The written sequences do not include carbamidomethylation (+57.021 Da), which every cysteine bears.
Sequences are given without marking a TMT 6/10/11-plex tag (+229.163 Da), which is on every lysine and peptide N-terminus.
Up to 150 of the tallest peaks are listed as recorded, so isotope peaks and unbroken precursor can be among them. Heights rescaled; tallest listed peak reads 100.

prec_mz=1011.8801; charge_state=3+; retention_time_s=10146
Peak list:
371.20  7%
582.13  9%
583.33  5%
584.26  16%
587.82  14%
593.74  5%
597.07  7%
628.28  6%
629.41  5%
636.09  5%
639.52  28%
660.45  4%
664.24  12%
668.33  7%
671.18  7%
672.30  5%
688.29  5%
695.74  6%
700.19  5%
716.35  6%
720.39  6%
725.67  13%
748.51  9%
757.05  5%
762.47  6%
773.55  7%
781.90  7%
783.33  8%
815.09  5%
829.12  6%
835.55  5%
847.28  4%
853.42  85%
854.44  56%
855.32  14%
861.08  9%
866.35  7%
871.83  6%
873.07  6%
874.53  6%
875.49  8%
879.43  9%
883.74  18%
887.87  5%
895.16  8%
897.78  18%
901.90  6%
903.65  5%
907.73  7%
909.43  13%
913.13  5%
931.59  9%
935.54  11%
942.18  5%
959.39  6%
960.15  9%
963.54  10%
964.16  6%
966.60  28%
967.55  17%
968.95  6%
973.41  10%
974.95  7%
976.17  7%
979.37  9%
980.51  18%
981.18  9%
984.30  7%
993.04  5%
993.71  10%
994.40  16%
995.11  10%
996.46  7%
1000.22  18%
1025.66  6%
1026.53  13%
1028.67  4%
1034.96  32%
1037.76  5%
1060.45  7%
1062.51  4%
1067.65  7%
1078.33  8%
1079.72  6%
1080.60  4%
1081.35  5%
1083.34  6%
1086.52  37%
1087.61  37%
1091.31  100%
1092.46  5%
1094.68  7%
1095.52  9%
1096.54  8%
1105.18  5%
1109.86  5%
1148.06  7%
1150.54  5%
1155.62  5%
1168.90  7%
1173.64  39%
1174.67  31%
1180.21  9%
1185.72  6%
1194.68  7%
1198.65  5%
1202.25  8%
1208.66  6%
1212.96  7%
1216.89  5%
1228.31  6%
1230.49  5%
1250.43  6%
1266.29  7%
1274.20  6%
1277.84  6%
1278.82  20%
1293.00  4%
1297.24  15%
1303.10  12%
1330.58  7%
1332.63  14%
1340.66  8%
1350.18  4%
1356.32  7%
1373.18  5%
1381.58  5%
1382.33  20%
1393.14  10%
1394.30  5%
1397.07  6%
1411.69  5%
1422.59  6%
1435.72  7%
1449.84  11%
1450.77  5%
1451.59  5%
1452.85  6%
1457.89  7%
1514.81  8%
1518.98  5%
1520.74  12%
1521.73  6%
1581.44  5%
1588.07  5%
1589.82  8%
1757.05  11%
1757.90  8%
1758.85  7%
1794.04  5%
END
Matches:
- WEEVTVLSPGSVAGDPTLLPQWAVPR (very strong, 99%)
PTMs: only the fixed ones
Formula: C137[13C]4H218N33[15N]O40
Theoretical neutral mass: 3032.6174 Da
Error: +0.3 ppm
Backbone bonds with an ion: 12 of 25
From protein: Uncharacterized protein (PAPYR_7686, A0ABQ8UGF4)
Location: 293-318
Protein's organism: Paratrimastix pyriformis
Precursor neutral mass: 3032.618 Da
Order not fixed by the main ion series: W1-T5, P9-V12, G14-D15, P16-T17, P20-Q21, W22-A23, V24-R26
Identified fragments:
mz,ion
371.20,y3
628.28,y5
853.42,y7
966.60,y8
1079.72,y9
1277.84,y11
639.52,y11(2+)
1449.84,y13
725.67,y13(2+)
1520.74,y14
874.53,b5
973.41,b6
1086.52,b7
1173.64,b8
1757.05,b15
879.43,b15(2+)
1034.96,b18(2+)
1091.31,b19(2+)
1332.63,b23(2+)
1155.62,b8-18
854.44,y7 iso1
967.55,y8 iso1
1174.67,b8 iso1
1450.77,y13 iso1
1521.73,y14 iso1
1757.90,b15 iso1

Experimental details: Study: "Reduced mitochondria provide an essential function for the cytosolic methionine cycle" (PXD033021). Sample species: Paratrimastix pyriformis. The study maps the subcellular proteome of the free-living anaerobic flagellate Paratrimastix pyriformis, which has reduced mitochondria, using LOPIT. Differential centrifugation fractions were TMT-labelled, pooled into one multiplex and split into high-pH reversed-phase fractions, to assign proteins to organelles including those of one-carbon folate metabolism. Recorded for this sample: material: cells; tmt channels: differential centrifugation subcellular fractions (LOPIT). Digest: trypsin. Note that the data were acquired on Orbitrap Fusion with CID fragmentation. Fragments were measured at unit resolution, so match them within 0.5 m/z.